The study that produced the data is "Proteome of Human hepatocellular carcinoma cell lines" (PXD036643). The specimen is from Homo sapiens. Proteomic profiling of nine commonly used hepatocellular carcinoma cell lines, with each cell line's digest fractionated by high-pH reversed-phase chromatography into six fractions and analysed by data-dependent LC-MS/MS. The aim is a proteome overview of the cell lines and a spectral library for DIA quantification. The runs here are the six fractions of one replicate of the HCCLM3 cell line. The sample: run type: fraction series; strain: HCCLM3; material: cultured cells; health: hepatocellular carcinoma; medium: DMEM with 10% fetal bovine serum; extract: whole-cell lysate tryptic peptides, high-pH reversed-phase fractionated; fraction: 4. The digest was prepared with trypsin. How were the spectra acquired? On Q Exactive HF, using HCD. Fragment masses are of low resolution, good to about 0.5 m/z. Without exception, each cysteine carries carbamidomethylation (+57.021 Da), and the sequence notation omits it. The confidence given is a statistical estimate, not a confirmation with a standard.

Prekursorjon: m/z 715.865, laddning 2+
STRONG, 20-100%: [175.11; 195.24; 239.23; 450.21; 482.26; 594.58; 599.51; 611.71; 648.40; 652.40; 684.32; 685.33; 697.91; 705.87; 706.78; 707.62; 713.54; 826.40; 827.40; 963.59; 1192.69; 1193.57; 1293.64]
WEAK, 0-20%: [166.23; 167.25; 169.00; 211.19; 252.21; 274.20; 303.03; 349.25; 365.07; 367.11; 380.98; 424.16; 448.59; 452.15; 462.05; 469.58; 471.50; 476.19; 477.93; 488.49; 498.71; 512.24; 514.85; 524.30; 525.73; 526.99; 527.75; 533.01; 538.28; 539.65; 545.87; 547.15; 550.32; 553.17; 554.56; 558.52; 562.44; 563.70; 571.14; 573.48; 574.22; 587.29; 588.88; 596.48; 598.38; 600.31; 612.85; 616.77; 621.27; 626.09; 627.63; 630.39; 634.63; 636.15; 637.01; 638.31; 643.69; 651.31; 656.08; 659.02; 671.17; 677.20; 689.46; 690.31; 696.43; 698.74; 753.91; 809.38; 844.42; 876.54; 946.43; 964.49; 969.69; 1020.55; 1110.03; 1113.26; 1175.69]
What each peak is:
- y1+, 175.11
- y5+, 599.51
- y6+, 713.54
- y7+, 826.40
- y8+, 963.59
- y11+, 1192.69
- y12+, 1293.64
- b2+, 239.23
- b4+, 367.11
- b9+, 969.69
- b5-H2O+, 450.21
- b6-H2O+, 587.29
- a2+, 211.19
- y3+ or b4-H2O+, 349.25
- p-H2O++, 706.78
- y8+ iso1, 964.49
- y11+ iso1, 1193.57
Candidates, best first:
#1 HTGATHLNHLSSR | 99%
Mods: none
Chemical formula: C59H95N23O19
Intensity explained: 31%
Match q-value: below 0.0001
Protein: Kinesin-like protein KIF7 (KIF7, Q2M1P5)
Taxon: Homo sapiens
Neutral mass: 1429.715 Da